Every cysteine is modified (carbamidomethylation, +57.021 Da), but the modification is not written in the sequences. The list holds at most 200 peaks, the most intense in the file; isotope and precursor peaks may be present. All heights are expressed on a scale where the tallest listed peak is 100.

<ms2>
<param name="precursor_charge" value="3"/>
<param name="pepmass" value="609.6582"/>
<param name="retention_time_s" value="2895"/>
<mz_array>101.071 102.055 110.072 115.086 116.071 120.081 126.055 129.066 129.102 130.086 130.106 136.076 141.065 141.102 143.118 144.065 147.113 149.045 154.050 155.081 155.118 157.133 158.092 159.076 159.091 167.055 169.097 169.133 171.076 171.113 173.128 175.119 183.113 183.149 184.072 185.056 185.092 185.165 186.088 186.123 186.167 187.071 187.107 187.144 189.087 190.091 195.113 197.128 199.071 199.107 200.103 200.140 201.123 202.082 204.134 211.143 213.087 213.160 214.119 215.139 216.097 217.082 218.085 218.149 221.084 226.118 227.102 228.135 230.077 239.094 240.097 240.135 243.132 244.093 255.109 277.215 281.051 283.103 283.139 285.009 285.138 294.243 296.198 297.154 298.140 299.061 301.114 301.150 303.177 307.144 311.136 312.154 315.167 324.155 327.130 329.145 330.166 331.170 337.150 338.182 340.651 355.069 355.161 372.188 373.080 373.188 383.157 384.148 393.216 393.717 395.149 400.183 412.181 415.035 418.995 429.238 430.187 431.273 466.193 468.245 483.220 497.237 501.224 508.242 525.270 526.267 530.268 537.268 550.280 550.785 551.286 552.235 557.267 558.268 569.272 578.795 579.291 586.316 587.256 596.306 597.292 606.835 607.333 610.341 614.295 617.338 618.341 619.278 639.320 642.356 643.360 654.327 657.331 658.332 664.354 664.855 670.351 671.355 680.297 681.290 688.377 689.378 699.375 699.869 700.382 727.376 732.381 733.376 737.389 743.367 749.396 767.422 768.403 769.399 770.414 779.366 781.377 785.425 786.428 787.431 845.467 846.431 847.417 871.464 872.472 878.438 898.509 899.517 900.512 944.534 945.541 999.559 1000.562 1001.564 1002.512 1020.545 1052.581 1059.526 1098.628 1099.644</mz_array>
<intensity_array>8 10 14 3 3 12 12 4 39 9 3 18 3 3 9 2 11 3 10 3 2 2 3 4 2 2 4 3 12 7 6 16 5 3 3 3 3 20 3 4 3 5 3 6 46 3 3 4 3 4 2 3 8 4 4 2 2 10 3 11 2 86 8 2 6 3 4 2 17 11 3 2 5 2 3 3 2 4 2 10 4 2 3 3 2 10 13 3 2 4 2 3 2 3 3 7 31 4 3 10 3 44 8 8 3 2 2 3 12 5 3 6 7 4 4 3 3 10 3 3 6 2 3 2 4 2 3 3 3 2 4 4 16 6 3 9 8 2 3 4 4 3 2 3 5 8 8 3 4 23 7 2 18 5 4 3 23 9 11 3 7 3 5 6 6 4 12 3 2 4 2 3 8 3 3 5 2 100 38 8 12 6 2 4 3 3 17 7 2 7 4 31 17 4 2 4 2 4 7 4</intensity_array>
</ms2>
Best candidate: SELVANN(deam)VTLPAGEQRK
ID confidence: low
Other possibilities: SELVAN(deam)NVTLPAGEQRK - low
The fragments leave the site open.
Protein: Lamina-associated polypeptide 2, isoform alpha (TMPO, P42166); Residues: 18-34; Organism: Homo sapiens
Ion assignments, assuming the first: Q immonium 101.071 | E immonium 102.055 | y1-H2O 129.102 | y1-NH3 130.086 | y1-H2O iso1 130.106 | y1 147.113 | a2 189.087 | a2 iso1 190.091 | b2-H2O 199.071 | b2 217.082 | b2 iso1 218.085 | internal-PAG 226.118 | internal-ANN(deam) 301.114 | b3-H2O 312.154 | internal-NN(deam)V 329.145 | b3 330.166 | b3 iso1 331.170 | internal-PAGE 355.161 | y7++ 393.216 | y7++ iso1 393.717 | internal-VANN(deam) 400.183 | b4 429.238 | y3 431.273 | internal-PAGEQ 483.220 | b6-H2O 596.306 | b6-NH3 597.292 | y5 617.338 | internal-PAGEQR 639.320 | y12++ 664.354 | y12++ iso1 664.855 | y6 688.377 | y6 iso1 689.378 | y13++ 699.869 | y7-H2O 767.422 | y7-NH3 768.403 | y7 785.425 | y7 iso1 786.428 | y7 iso2 787.431 | y8 898.509 | y8 iso1 899.517 | y9 999.559 | y9 iso1 1000.562 | y9 iso2 1001.564 | y10 1098.628

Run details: organism=Homo sapiens. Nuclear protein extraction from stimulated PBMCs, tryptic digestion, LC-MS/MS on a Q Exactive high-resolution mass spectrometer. Conditions of this sample: material: peripheral blood mononuclear cells; treatment: inflammatory stimulation; extract: nuclear proteins; method: Q Exactive LC-MS/MS. The peptides come from proteins digested with trypsin. Dissociation method: HCD.